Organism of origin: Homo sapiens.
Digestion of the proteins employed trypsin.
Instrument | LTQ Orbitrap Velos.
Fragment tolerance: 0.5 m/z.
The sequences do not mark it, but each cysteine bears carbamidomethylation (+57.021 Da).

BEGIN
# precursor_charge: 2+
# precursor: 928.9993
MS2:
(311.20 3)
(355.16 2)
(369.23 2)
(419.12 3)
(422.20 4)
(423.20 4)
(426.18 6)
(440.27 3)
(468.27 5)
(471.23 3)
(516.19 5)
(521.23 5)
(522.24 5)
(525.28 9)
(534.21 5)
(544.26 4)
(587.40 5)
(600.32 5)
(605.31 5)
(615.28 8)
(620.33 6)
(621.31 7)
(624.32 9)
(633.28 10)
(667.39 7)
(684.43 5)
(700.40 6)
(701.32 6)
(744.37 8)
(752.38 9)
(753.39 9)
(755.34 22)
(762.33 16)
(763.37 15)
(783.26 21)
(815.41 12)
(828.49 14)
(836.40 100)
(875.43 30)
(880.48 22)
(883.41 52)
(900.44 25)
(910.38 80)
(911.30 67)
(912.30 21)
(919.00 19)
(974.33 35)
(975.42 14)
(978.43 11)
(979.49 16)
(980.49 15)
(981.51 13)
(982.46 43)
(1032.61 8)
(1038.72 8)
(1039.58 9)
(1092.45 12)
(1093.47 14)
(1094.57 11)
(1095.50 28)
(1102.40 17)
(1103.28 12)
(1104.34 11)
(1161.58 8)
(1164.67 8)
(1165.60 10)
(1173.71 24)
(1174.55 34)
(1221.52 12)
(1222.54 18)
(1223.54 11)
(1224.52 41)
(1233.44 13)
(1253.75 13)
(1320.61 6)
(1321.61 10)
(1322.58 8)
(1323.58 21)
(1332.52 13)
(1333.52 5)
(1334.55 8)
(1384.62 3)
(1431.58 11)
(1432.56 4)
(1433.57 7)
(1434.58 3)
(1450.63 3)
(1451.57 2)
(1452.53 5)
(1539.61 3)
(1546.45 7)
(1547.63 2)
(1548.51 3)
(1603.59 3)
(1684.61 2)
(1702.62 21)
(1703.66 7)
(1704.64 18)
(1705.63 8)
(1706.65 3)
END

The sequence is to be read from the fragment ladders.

The precursor's neutral mass is 1855.984 Da, given m/z 928.9993 and charge 2+.

The y series goes from the C-terminus, and its starting value is water plus a proton (19.018):
y? 311.20: +292.18 = a gap, perhaps E + Y
y? 426.18: +114.98 = D
y? 525.28: +99.10 = V
y? 624.32: +99.04 = V
y? 755.34: +131.02 = M
y? 883.41: +128.07 = K/Q
y? 982.46: +99.05 = V
y? 1095.50: +113.04 = L/I
y? 1224.52: +129.02 = E
y? 1323.58: +99.06 = V
y? 1452.53: +128.95 = E
y? 1539.61: +87.08 = S
Step from the last y ion to MH+: 317.38 = a gap, perhaps M + W

Here is the b series, read from the N-terminus and starting from a proton (1.007):
b? 534.21: +533.20 = residues left unassigned
b? 633.28: +99.07 = V
b? 762.33: +129.05 = E
b? 875.43: +113.10 = L/I
b? 974.33: +98.90 = V
b? 1102.40: +128.07 = K/Q
b? 1233.44: +131.04 = M
b? 1332.52: +99.08 = V
b? 1431.58: +99.06 = V
b? 1603.59: +172.01 = a gap, perhaps A + T, or D + G
b? 1702.62: +99.03 = V
From the end of the b ladder to the whole peptide (MH+, less water): 136.36 = residues left unassigned

Given the precursor mass, the b ion at 1603.59 and the y ion at 311.20 break bonds that are 56.79 apart: G

These singly charged ions give only part of the sequence: <317.38>SEVELV(K/Q)MVVDGV<136.36>. Leu and Ile weigh the same, so both are written L.

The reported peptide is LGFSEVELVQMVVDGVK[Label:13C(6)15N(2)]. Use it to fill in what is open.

LGF accounts for the 317.38 gap (calc. 317.174).
K[Label:13C(6)15N(2)] accounts for the 136.36 gap (calc. 136.109).
Its calculated mass is 1855.984 Da, and the precursor gives 1855.984.

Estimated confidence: 0.99
Peak identities:
311.20: y3
426.18: y4
516.19: b5-H2O
525.28: y5
534.21: b5
605.31: a6
615.28: b6-H2O
624.32: y6
633.28: b6
744.37: b7-H2O
755.34: y7
762.33: b7
875.43: b8
883.41: y8
974.33: b9
975.42: b9 13C
982.46: y9
1095.50: y10
1102.40: b10
1103.28: b10 13C
1224.52: y11
1233.44: b11
1323.58: y12
1332.52: b12
1333.52: b12 13C
1431.58: b13
1432.56: b13 13C
1452.53: y13
1539.61: y14
1603.59: b15
1702.62: b16
1703.66: b16 13C